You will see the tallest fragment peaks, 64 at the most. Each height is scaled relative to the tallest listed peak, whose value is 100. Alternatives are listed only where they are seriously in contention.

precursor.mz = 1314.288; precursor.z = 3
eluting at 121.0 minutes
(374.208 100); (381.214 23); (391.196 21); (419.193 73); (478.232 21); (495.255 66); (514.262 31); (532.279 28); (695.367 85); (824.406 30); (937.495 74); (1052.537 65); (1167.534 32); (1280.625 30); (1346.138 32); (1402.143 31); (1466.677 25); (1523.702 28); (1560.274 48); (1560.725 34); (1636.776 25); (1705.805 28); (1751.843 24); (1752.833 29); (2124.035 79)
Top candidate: GTPYIYQGEEIGMTNYPFKDLNELDDIESLNYAK (fairly confident, 90%)
Intensity explained: 77%
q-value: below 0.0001
From protein: Glucan 1,6-alpha-glucosidase (dexB, Q99040)
Organism: Streptococcus mutans
Stretches of unproven order: G1-Y4, Y6-E9, I11-Y16, P17-K19, N22-E23, S29-L30, Y32-K34
Fragment assignments:
mz,ion
381.214,y3
391.196,a4
419.193,b4
478.232,y4-NH3
495.255,y4
514.262,b5-H2O
532.279,b5
695.367,y6
824.406,y7
937.495,y8
1052.537,y9
1167.534,y10
1280.625,y11
1402.143,y24++
1466.677,y25++
1523.702,y13
1636.776,y14
1751.843,y15
1752.833,y30-H2O++
2124.035,y18

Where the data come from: Sampled organism(s): Streptococcus mutans serotype C. Conditions of this sample: material: cytoplasmic membrane; medium: Terleckyj defined medium; genotype: sfp deletion. The protease here was trypsin. Instrument of acquisition: Q Exactive HF.